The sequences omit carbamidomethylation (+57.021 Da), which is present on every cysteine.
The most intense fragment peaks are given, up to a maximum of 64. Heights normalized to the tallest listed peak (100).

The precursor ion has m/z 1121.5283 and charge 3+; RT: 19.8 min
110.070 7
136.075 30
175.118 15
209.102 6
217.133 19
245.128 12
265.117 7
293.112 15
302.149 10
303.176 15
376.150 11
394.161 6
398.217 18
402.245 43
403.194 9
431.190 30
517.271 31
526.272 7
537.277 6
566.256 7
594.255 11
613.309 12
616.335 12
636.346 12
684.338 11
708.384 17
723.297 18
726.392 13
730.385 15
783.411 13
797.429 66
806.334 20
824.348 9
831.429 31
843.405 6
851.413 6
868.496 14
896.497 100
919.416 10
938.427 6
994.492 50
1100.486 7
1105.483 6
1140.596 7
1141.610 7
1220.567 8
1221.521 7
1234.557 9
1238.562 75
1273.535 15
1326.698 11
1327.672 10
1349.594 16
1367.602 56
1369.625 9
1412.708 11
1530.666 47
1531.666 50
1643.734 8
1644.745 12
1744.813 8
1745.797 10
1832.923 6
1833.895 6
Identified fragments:
* 110.070 = immonium H
* 136.075 = immonium Y
* 175.118 = y1
* 209.102 = internal HA
* 217.133 = internal PF-CO
* 245.128 = internal PF
* 265.117 = internal YT
* 293.112 = internal EY
* 302.149 = internal PFG
* 303.176 = y2
* 376.150 = internal YET-H2O
* 394.161 = internal YET
* 398.217 = b3
* 402.245 = y3
* 431.190 = internal PFGE
* 517.271 = y4
* 526.272 = b5
* 594.255 = internal PFGEY
* 613.309 = b6
* 616.335 = y5
* 708.384 = b7-H2O
* 723.297 = internal PFGEYE
* 726.392 = b7
* 730.385 = y6
* 797.429 = b8
* 831.429 = y7
* 851.413 = b16-H2O 2+
* 868.496 = a9
* 896.497 = b9
* 994.492 = y8
* 1238.562 = y10
* 1349.594 = y11-H2O
* 1367.602 = y11
* 1530.666 = y12
* 1531.666 = y12 isotope
* 1832.923 = b17
ID: IFHAGSLAVPFGEYETLYEN(deam)EYTNVDVQR
Est. probability: 95%
Mods: deamidation on N20
Formula: C153H220N36O50
Calculated mass: 3361.5779 Da
Mass error: -4.4 ppm
Intensity explained: 77%
Backbone bonds with an ion: 17 of 28
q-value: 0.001
Organism: Methanococcus maripaludis
Order not fixed by the main ion series: I1-H3, A4-G5, P10-L17, N20-E21

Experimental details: This sample is of Methanococcus maripaludis origin. The sample: material: Strep-Tactin affinity-purified protein complexes. enzyme=trypsin. MS/MS acquired on Orbitrap Fusion Lumos.